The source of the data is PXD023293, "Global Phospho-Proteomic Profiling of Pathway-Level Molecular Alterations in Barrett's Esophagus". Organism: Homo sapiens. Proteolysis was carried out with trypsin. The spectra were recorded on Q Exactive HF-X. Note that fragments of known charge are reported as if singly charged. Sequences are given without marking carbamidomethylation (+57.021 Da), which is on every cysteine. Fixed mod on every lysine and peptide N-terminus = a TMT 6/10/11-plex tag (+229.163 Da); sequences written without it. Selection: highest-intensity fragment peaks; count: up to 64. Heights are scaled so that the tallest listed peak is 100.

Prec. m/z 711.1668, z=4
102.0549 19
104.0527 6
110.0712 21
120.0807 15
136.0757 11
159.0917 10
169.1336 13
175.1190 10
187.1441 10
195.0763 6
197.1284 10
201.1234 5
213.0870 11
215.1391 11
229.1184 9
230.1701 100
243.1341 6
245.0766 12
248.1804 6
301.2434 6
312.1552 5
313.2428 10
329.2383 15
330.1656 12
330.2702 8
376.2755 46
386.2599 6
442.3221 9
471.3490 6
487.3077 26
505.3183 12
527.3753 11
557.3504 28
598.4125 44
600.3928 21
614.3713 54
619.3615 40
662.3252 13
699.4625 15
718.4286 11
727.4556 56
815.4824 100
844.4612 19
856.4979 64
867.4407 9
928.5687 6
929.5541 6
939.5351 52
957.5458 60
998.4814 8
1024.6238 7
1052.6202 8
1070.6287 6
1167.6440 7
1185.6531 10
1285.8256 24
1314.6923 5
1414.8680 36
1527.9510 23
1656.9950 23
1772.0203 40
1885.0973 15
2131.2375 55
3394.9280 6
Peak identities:
mz,ion
376.2755,y1
505.3183,y2
619.3615,y3
718.4286,y4
815.4824,y5
928.5687,y6
1285.8256,y7
1414.8680,y8
1527.9510,y9
1656.9950,y10
1772.0203,y11
1885.0973,y12
329.2383,b1
442.3221,b2
557.3504,b3
614.3713,b4
727.4556,b5
856.4979,b6
957.5458,b7
1070.6287,b8
1185.6531,b9
1314.6923,b10
487.3077,y2-H2O
939.5351,b7-H2O
1052.6202,b8-H2O
1167.6440,b9-H2O
301.2434,a1
699.4625,a5
929.5541,a7
169.1336,int. PV-CO
187.1441,int. TL-CO
197.1284,int. PV
201.1234,int. ID-CO
215.1391,int. TL
229.1184,int. ID
243.1341,int. LE
245.0766,int. DE
312.1552,int. TLD-H2O
330.1656,int. TLD
471.3490,int. KL
600.3928,int. LEK
102.0549,immonium E
230.1701,cleaved tag
Ranked matches:
- VIDGLETLDELEKLPVNEK, 99%
Formula: C119[13C]12H220N25[15N]3O40; Theoretical neutral mass: 2840.6355 Da; Mass error: +0.9 ppm; Explained intensity: 78%; Cleavages seen: 18 of 18; Order taken from the database: none